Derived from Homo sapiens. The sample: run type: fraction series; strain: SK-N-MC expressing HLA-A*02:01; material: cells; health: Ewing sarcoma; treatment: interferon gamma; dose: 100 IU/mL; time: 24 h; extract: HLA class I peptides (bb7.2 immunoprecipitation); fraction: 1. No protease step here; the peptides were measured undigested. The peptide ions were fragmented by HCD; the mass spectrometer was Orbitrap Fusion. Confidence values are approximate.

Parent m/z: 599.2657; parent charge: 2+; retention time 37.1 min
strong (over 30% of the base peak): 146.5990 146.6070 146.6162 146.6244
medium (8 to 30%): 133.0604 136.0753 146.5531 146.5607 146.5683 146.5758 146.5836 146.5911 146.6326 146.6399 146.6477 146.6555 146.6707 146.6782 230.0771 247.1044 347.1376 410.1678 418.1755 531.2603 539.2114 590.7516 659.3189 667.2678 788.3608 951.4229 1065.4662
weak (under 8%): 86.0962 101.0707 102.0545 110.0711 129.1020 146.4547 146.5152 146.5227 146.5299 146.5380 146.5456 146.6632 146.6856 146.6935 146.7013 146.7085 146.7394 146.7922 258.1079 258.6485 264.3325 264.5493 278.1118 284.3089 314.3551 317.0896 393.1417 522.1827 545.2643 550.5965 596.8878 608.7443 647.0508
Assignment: M[Oxidation]AQALQEYNN
Chance of being right: 99%
Molecular formula: C49H76N14O19S; Calculated monoisotopic mass: 1196.5132 Da; Intensity explained: 31%; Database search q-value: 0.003; From protein: Eukaryotic translation initiation factor 3 subunit H (EIF3H, O15372); Position in protein: 343-352; Measured neutral mass: 1196.517 Da; Residues the ladder does not order: M1-Q3
Assignments:
86.0962: imm. L/I
101.0707: imm. Q
102.0545: imm. E
133.0604: y1
136.0753: imm. Y
230.0771: y2-NH3
247.1044: y2
347.1376: b3
393.1417: y3-NH3
410.1678: y3
418.1755: b4
522.1827: y4-NH3
531.2603: b5
539.2114: y4
590.7516: precursor-NH3++
659.3189: b6
667.2678: y5
788.3608: b7
951.4229: b8
1065.4662: b9